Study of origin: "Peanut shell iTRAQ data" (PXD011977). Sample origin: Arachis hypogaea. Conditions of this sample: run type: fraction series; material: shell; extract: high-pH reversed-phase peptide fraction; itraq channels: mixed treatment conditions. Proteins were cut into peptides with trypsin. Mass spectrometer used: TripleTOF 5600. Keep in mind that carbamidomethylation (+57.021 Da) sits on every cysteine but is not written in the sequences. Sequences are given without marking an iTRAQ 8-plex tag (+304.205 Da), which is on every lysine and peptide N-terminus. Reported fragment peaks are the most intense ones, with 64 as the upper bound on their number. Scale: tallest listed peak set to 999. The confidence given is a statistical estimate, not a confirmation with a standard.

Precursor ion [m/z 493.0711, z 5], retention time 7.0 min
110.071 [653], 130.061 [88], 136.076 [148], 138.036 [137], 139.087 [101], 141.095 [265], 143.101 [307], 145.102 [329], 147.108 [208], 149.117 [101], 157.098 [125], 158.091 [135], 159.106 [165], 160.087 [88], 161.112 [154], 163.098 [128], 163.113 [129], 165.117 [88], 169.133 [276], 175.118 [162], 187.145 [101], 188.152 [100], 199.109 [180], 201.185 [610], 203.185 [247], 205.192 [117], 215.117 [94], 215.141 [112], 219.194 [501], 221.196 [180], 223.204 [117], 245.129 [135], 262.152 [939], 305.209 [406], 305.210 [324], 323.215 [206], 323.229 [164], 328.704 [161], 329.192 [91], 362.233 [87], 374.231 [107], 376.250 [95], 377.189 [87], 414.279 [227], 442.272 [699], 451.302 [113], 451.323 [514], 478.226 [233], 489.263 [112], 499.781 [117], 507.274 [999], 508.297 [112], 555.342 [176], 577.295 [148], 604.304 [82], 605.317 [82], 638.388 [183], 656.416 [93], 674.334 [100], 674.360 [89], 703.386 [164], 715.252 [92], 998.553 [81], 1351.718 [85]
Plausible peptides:
#1 HITLDNNENKPVTN[+0.9840]SR 0.99
Modifications: deamidation on N14
Chemical formula: C90[13C]14H173N31[15N]2O35
Error: +0.4 ppm
Explained intensity: 32%
Bonds covered: 8 of 15
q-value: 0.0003
Precursor neutral mass: 2460.319 Da
What each peak is: 175.118 is y1 | 262.152 is y2 | 478.226 is y4 | 577.295 is y5 | 674.334 is y6 | 442.272 is b1 | 328.704 is b3^2 | 998.553 is b6 | 499.781 is b6^2 | 158.091 is y1-NH3 | 245.129 is y2-NH3 | 638.388 is b3-H2O | 414.279 is a1 | 110.071 is imm(H) | 305.210 is intact tag